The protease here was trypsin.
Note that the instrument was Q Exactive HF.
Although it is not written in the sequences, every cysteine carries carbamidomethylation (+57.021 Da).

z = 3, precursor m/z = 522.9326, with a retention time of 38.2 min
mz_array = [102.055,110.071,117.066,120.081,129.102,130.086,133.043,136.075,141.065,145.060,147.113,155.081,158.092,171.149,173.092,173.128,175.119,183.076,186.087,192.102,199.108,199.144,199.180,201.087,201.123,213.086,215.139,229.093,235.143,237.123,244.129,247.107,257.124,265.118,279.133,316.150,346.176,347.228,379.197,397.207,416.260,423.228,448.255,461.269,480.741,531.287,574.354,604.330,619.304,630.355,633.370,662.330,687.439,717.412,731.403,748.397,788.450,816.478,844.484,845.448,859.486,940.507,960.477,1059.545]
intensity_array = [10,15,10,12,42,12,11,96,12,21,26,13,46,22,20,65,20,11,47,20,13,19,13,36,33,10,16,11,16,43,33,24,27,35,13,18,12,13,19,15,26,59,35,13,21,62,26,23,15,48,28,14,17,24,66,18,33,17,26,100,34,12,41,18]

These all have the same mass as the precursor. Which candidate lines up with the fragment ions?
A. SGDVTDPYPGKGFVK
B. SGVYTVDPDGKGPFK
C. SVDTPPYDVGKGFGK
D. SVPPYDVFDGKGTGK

B, peptide SGVYTVDPDGKGPFK. For the b and y ions, the match counts are 3 for A, 12 for B, 1 for C and 1 for D.

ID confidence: 0.99
Ion assignments: 117.066 -> a2, 120.081 -> imm(F), 129.102 -> y1-H2O, 130.086 -> y1-NH3, 136.075 -> imm(Y), 145.060 -> b2, 147.113 -> y1, 244.129 -> b3, 316.150 -> int. TVD, 423.228 -> y8(2+), 448.255 -> y4, 480.741 -> y9(2+), 633.370 -> y6, 662.330 -> y12(2+), 748.397 -> y7, 845.448 -> y8, 960.477 -> y9, 1059.545 -> y10